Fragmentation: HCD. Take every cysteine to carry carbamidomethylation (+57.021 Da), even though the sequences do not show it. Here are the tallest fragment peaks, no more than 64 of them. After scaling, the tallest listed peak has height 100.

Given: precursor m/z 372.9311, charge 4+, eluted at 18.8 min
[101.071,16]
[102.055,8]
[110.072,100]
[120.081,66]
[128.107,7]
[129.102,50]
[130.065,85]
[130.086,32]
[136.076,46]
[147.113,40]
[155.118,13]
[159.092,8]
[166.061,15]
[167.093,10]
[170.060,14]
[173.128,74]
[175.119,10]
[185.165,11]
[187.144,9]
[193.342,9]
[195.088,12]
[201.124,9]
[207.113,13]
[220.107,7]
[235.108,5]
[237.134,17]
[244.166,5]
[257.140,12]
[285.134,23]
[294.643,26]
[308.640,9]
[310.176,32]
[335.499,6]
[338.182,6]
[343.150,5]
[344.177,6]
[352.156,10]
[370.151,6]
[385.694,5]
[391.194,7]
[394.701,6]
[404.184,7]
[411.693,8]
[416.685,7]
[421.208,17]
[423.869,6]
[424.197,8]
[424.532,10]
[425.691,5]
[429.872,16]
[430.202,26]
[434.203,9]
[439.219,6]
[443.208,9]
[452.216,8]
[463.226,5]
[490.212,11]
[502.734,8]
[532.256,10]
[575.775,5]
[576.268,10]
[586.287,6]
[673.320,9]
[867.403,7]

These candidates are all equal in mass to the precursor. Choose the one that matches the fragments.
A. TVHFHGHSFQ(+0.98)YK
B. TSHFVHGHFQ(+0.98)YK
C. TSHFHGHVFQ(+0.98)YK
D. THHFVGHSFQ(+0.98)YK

A.

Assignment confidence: 99%
Labelled peaks: imm. H 110.072 | imm. F 120.081 | y1-H2O 129.102 | y1-NH3 130.086 | imm. Y 136.076 | y1 147.113 | int HG-CO 167.093 | a2 173.128 | int HG 195.088 | b2 201.124 | int SF-CO 207.113 | int SF 235.108 | int VH 237.134 | y4-NH3++ 285.134 | y2 310.176 | b3 338.182 | y3-H2O 421.208 | y7-NH3++ 425.691 | y10+++ 430.202 | y7++ 434.203 | y3 439.219 | b8-H2O++ 443.208 | b8++ 452.216 | y11+++ 463.226 | y8++ 502.734 | y9++ 576.268 | y4 586.287 | y5 673.320 | y7 867.403